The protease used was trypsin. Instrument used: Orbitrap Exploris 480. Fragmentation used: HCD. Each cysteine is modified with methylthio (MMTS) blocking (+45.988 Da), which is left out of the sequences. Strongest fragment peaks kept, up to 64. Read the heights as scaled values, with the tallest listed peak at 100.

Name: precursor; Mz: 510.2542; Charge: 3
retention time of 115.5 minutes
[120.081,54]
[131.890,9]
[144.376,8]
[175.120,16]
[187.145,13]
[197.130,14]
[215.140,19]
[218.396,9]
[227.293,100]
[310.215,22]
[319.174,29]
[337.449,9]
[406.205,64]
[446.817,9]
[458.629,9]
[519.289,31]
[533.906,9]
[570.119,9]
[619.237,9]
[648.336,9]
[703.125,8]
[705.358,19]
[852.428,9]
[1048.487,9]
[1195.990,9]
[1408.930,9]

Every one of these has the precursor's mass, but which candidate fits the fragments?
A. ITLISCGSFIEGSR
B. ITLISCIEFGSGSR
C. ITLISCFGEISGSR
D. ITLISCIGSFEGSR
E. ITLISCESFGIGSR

C: ITLISCFGEISGSR. b and y ions matched to peaks: 4 for A, 5 for B, 8 for C, 4 for D and 4 for E.

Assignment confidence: near certain
Fragment assignments: {"120.081": "F immonium", "175.120": "y1", "187.145": "a2", "197.130": "b2-H2O", "215.140": "b2", "310.215": "b3-H2O", "319.174": "y3", "406.205": "y4", "519.289": "y5", "648.336": "y6", "705.358": "y7", "852.428": "y8"}